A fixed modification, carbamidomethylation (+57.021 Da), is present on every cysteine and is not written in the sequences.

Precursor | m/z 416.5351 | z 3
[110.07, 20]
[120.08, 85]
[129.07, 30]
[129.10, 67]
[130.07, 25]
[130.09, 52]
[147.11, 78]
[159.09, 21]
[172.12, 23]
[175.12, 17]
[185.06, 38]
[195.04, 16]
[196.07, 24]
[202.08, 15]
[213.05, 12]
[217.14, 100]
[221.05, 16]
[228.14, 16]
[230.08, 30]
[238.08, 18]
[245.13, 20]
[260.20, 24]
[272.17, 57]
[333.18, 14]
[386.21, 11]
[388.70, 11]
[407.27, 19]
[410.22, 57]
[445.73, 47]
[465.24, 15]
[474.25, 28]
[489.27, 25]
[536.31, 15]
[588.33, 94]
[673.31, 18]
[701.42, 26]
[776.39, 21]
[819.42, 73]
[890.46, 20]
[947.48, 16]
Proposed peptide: DNAGAAT[-18.0106]EEFIK (confidence 70%) / DNAGAATE[-18.0106]EFIK (confidence 20%) / anything else (confidence 10%)
The fragments leave the site open.
Measured neutral mass: 1246.583 Da
Annotated peaks, taking the likeliest candidate:
120.08: F immonium
129.07: internal AG
129.10: y1-H2O
130.09: y1-NH3
147.11: y1
202.08: a2
213.05: b2-NH3
230.08: b2
260.20: y2
333.18: y5++
407.27: y3
410.22: y7++
445.73: y8++
465.24: y9-H2O++
474.25: y9++
536.31: y4
819.42: y7
890.46: y8
947.48: y9

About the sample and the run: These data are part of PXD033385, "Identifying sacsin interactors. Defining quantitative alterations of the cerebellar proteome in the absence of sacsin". Organisms in this study: Homo sapiens and Mus musculus. The sample: strain: C57BL/6; material: cerebellum; genotype: wild type; extract: whole tissue lysate (8 M urea); method: Orbitrap Exploris 480. The digesting enzyme was trypsin. Fragmentation = HCD.